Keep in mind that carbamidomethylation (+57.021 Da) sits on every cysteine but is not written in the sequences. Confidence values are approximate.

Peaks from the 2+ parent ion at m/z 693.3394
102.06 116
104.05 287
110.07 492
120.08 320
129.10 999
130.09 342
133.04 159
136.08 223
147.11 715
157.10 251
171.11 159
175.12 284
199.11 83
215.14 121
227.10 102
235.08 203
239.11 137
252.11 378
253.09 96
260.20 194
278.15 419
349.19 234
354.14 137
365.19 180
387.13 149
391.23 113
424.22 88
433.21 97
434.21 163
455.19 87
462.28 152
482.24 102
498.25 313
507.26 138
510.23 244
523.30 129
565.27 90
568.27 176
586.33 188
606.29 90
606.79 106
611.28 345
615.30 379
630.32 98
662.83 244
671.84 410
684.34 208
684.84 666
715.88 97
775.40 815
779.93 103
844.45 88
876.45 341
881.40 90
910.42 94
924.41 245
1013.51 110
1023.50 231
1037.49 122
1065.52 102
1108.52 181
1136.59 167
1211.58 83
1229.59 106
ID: (+43.01)-ITDHTPSELAMK
Match probability: 0.85
Modified residues: carbamylation on the N-terminus; Chemical formula: C58H96N16O21S; Intensity explained: 60%; Cleavages seen: 8 of 11; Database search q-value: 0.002; Source protein: Fructose-bisphosphate aldolase (LOC116288771, A0A6P8H7K2); Neutral mass: 1384.664 Da; Stretches of unproven order: T2-D3, P6-E8
Peak assignments:
102.06 116 imm. E
104.05 287 imm. M
110.07 492 imm. H
120.08 320 ?
129.10 999 a1
130.09 342 y1-NH3
133.04 159 ?
136.08 223 ?
147.11 715 y1
157.10 251 b1
171.11 159 TP-CO internal
175.12 284 ?
199.11 83 TP internal
215.14 121 ?
227.10 102 ?
235.08 203 ?
239.11 137 HT internal
252.11 378 ?
253.09 96 DH internal
260.20 194 ?
278.15 419 y2
349.19 234 y3
354.14 137 TDH internal
365.19 180 ?
387.13 149 ?
391.23 113 ?
424.22 88 ?
433.21 97 ?
434.21 163 ?
455.19 87 TDHT internal
462.28 152 y4
482.24 102 a4
498.25 313 y9-H2O++
507.26 138 y9++
510.23 244 b4
523.30 129 ?
565.27 90 ?
568.27 176 ?
586.33 188 ?
606.29 90 y11-H2O++
606.79 106 y11-H2O++ 13C
611.28 345 b5
615.30 379 y11++
630.32 98 ?
662.83 244 ?
671.84 410 ?
684.34 208 precursor-H2O++
684.84 666 ?
715.88 97 ?
775.40 815 y7
779.93 103 ?
844.45 88 ?
876.45 341 y8
881.40 90 ?
910.42 94 ?
924.41 245 b8
1013.51 110 y9
1023.50 231 ?
1037.49 122 b9
1065.52 102 ?
1108.52 181 b10
1136.59 167 ?
1211.58 83 y11-H2O
1229.59 106 y11

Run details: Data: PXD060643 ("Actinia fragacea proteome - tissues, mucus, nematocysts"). The specimen is from Actinia fragacea. Experimental condition: extract: SDT buffer protein extract, trypsin digest. Protease used: trypsin. Mass spectrometer Q Exactive HF, fragmentation HCD.